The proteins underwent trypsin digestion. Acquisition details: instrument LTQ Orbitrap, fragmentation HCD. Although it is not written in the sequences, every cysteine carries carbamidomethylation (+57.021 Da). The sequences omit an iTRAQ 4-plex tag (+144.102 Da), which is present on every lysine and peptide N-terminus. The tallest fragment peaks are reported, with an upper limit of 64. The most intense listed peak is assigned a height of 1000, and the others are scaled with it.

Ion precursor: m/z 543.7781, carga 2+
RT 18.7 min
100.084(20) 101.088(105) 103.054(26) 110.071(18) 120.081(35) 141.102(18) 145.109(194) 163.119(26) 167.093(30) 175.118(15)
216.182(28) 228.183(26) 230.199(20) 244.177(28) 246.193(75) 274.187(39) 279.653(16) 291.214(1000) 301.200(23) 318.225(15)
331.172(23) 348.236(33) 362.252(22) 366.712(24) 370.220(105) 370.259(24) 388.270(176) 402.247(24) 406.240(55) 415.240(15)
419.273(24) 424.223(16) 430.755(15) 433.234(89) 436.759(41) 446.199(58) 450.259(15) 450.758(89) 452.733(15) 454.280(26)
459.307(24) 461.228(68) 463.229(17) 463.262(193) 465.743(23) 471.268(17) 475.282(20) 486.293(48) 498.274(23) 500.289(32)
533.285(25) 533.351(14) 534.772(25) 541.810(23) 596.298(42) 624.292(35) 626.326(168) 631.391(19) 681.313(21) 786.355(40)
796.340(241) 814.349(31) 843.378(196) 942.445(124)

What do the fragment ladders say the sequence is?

Precursor record: m/z 543.7781 | charge 2+ | neutral mass 1085.542 Da.

y-ion ladder, read starting at the C-terminus, from H2O plus a proton (19.018):
y1 291.214: +272.196 = K(+144.10)
y2 406.240: +115.026 = D
y3 463.262: +57.022 = G
y4 626.326: +163.064 = Y
y5 786.355: +160.029 = C(+57.02)
y6 843.378: +57.023 = G
From: last y ion; to: whole peptide (MH+); difference: 243.17 = V with the terminal +144.10

b series, N-terminal end first, starting from the mass of a proton (1.007):
b1 244.177: +243.170 = V with the terminal +144.10
b2 301.200: +57.023 = G
b3 461.228: +160.028 = C(+57.02)
b4 624.292: +163.064 = Y
b5 681.313: +57.021 = G
b6 796.340: +115.027 = D
How far from the last b ion to MH+ minus water? 272.20 = K(+144.10)

This spectrum was matched to VGCYGDK, which has a computed mass of 1085.542 Da.

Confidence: high, 99%
What each peak is: 291.21 = y1 | 406.24 = y2 | 463.26 = y3 | 626.33 = y4 | 786.36 = y5 | 843.38 = y6 | 244.18 = b1 | 301.20 = b2 | 461.23 = b3 | 624.29 = b4 | 681.31 = b5 | 796.34 = b6 | 274.19 = y1-NH3 | 216.18 = a1 | 433.23 = a3 | 596.30 = a4 | 534.77 = precursor-H2O++ | 145.11 = whole tag